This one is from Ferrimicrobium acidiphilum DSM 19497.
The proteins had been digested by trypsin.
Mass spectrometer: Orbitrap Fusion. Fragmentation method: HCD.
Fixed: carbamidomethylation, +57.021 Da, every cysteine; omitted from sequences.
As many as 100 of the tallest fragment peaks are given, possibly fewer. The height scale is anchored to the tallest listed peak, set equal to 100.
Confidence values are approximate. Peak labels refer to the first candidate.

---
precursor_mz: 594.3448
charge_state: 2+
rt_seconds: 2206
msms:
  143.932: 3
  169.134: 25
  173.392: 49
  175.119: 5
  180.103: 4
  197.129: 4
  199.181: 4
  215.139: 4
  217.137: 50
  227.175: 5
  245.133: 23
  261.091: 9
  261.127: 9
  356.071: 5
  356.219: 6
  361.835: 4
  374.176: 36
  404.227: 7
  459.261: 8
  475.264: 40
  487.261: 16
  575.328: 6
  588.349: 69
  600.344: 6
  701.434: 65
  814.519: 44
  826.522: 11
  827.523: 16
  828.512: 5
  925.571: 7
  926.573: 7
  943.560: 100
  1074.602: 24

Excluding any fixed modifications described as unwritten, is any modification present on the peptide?
Negative.

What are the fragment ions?
| m/z | ion |
|---|---|
| 175.119 | y1 |
| 404.227 | y3 |
| 475.264 | y4 |
| 588.349 | y5 |
| 701.434 | y6 |
| 814.519 | y7 |
| 943.560 | y8 |
| 1074.602 | y9 |
| 245.133 | b2 |
| 374.176 | b3 |
| 487.261 | b4 |
| 600.344 | b5 |
| 217.137 | a2 |
| 199.181 | internal LL-CO |
| 227.175 | internal LL |
| 261.091 | internal ME |
| 356.219 | internal ELL |

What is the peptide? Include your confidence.
IMELLIAQTR
Confidence in the match: 0.99
Not ruled out: none